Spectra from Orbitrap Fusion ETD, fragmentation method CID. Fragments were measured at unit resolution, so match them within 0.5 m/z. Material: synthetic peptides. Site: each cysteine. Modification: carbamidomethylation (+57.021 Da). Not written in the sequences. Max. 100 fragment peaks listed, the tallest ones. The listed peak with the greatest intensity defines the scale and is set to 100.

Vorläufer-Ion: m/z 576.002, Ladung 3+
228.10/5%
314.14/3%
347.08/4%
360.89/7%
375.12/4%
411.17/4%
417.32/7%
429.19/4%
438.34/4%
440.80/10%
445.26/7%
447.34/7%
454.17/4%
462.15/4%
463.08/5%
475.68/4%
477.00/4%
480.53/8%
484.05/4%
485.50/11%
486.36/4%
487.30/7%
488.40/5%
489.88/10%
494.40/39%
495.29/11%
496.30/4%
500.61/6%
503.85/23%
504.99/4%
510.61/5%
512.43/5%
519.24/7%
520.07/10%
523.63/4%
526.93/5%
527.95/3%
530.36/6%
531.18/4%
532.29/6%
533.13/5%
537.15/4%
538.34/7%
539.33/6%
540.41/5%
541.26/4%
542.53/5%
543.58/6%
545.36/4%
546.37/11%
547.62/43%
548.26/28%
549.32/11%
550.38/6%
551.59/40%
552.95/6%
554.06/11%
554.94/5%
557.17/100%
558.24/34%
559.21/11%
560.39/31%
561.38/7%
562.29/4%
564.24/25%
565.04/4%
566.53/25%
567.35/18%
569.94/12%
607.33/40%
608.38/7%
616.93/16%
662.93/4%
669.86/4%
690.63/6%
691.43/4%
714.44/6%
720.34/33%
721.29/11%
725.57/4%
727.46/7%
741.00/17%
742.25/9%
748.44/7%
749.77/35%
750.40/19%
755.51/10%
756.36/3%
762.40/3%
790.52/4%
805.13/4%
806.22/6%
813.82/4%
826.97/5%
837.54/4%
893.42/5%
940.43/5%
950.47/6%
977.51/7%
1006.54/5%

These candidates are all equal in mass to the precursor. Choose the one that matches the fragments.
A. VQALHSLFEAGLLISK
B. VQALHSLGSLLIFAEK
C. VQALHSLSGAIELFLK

Candidate B: VQALHSLGSLLIFAEK. b and y ion matches: 11 for A, 24 for B and 15 for C.

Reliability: 0.99
Explained peaks: y4 = 494.40, y5 = 607.33, y6 = 720.34, y9 = 977.51, y14++ = 749.77, b2 = 228.10, b9 = 893.42, b10 = 1006.54, b10++ = 503.85, b11++ = 560.39, b12++ = 616.93, y14-H2O++ = 741.00, b11-H2O++ = 551.59, y4 iso1 = 495.29, y5 iso1 = 608.38, y6 iso1 = 721.29